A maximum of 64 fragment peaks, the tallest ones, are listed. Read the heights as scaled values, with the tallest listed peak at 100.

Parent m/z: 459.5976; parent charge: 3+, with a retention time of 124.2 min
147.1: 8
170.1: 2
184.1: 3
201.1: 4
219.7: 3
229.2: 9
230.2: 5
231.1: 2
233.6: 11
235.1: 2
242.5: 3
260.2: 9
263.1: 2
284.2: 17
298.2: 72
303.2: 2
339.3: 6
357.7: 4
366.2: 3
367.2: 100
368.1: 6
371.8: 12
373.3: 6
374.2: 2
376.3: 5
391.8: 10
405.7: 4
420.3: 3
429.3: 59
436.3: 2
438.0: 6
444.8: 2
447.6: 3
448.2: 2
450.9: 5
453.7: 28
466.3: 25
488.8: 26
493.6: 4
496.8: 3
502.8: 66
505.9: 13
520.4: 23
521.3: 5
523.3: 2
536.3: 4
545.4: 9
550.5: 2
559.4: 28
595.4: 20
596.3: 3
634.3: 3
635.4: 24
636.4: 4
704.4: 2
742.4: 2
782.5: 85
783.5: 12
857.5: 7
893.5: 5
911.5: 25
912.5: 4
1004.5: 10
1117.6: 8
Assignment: [TMT6plex]-AAAEGLM[Oxidation]SLLR (fairly confident, 85%)
Molecular formula: C56[13C]4H106N15[15N]O18S; Measured neutral mass: 1375.771 Da; Residues the ladder does not order: A1-A2, A3-L6, M7-S8, L10-R11
Interpreted peaks: 201.1 y3++ | 371.8 b6++ | 436.3 b7-H2O++ | 453.7 precursor-H2O+++ | 488.8 b8++ | 502.8 y9++ | 536.3 b9-H2O++ | 545.4 b9++ | 635.4 y5+ | 636.4 y5+ isotope | 742.4 b6+

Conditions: Biological source: Homo sapiens. Conditions of this sample: run type: fraction series; strain: Jurkat; material: cells; health: T-cell acute lymphoblastic leukemia cell line; time: 4 hours; tmt channels: vehicle (DMSO) x3, ALV1 1 µM, ALV2 1 µM; fraction: 9. Proteolytic enzyme: trypsin. Peptides were fragmented with CID and the spectra were recorded on Orbitrap Fusion Lumos. The fragment scans are low resolution (about ±0.5 m/z).